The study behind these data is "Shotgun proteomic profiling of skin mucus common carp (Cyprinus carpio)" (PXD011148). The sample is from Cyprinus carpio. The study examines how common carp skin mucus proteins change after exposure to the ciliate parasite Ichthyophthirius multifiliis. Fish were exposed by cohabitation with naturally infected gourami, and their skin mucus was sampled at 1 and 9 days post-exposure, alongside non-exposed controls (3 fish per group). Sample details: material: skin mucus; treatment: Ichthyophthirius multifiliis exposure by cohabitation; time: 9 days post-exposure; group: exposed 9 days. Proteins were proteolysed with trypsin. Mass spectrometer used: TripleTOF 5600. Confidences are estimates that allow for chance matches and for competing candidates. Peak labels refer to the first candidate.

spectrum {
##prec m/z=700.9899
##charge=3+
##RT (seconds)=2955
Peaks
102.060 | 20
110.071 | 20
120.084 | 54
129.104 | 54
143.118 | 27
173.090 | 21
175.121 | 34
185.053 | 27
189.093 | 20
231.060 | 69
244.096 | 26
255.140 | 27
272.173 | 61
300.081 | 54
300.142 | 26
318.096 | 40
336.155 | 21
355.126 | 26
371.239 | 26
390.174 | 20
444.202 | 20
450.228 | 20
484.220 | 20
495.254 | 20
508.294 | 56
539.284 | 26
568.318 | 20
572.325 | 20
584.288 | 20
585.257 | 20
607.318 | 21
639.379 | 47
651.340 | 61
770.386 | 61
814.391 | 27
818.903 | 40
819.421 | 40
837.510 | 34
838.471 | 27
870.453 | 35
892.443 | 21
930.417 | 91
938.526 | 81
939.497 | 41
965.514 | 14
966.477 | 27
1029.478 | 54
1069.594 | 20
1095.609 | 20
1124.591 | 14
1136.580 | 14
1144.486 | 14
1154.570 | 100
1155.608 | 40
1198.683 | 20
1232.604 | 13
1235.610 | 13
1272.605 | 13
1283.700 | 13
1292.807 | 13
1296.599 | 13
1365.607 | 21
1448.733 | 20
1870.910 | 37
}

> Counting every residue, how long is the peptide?
Length: 19 residues.

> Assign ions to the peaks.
{"y1": 175.121, "y2": 272.173, "y3": 371.239, "y4": 508.294, "y9": 938.526, "y11": 1154.570, "y12^2": 651.340, "y13": 1448.733, "y15^2": 818.903, "y16^2": 892.443, "y17": 1870.910, "b2": 231.060, "b3": 318.096, "y11-H2O": 1136.580, "b3-H2O": 300.081, "FST internal": 336.155, "Imm-H": 110.071}

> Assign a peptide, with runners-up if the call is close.
DDSFSTFFSETGSGKHVPR
Estimated confidence: very strong
Other possibilities: n/a

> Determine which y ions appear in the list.
y1, y2, y3, y4, y9, y11, y12, y13, y15, y16 and y17.

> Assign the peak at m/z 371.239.
That peak, m/z 371.239, is y3: the last 3 residues (VPR), charge 1+.

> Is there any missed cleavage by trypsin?
Yes; the enzyme missed 1, after K15.